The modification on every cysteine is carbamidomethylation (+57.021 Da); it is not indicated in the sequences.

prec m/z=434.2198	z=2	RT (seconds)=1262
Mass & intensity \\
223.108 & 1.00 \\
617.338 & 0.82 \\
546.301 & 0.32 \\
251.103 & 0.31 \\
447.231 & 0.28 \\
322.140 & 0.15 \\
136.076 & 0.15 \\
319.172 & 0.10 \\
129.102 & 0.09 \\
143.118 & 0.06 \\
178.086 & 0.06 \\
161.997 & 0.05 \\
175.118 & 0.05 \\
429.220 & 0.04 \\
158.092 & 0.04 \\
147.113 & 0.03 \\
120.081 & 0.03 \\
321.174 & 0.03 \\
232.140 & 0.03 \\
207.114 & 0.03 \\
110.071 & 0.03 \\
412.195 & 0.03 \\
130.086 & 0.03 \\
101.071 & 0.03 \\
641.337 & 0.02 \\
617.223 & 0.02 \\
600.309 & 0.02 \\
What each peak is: {"175.12": "y1 +R", "232.14": "y2 +G", "319.17": "y3 +S", "447.23": "y4 +Q", "546.30": "y5 +V", "617.34": "y6 +A", "251.10": "b2 +SY", "322.14": "b3 +A", "158.09": "y1-NH3", "429.22": "y4-H2O", "600.31": "y6-NH3", "223.11": "a2", "101.07": "immonium Q", "136.08": "immonium Y"}
ID: SYAVQSGR
Reliability: 99%
Lower-ranked matches: -
Mods: none | Calculated mass: 866.4246 Da | Protein match: Ryanodine receptor 1 (Ryr1, E9PZQ0) | Taxon: Mus musculus | Precursor neutral mass: 866.425 Da

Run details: The biological source of the sample is Mus musculus. Digest: trypsin. The peptide ions were fragmented by HCD; the mass spectrometer was Orbitrap Fusion Lumos.